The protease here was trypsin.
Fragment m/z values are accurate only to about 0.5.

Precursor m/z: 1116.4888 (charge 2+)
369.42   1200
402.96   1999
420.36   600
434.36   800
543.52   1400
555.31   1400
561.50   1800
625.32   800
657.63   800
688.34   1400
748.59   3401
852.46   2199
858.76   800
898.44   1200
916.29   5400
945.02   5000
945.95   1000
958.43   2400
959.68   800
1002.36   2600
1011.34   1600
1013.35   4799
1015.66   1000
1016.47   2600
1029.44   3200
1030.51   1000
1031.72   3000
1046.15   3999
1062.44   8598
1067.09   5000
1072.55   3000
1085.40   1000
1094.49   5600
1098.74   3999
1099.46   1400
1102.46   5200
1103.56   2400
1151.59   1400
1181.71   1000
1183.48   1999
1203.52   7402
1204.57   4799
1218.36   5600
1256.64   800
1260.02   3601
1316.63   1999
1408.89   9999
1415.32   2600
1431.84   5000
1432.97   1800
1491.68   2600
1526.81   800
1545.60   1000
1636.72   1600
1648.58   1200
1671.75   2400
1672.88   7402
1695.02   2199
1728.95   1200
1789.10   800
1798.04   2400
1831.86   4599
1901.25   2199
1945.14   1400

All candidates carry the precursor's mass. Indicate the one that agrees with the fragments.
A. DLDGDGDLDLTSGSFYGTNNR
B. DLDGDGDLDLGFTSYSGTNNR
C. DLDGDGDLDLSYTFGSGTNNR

DLDGDGDLDLTSGSFYGTNNR, option A. Matched ions (b and y): 17 for A, 15 for B and 15 for C.

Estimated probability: 0.99
Matched peaks: 555.31 [b6-H2O], 688.34 [b7], 898.44 [b9-H2O], 916.29 [b9], 945.02 [y18++], 958.43 [y8], 1002.36 [y19++], 1011.34 [b10-H2O], 1029.44 [b10], 1030.51 [b10 iso1], 1085.40 [y10-NH3], 1102.46 [y10], 1103.56 [y10 iso1], 1203.52 [y11], 1204.57 [y11 iso1], 1316.63 [y12], 1526.81 [y14-H2O], 1671.75 [b16], 1831.86 [y17]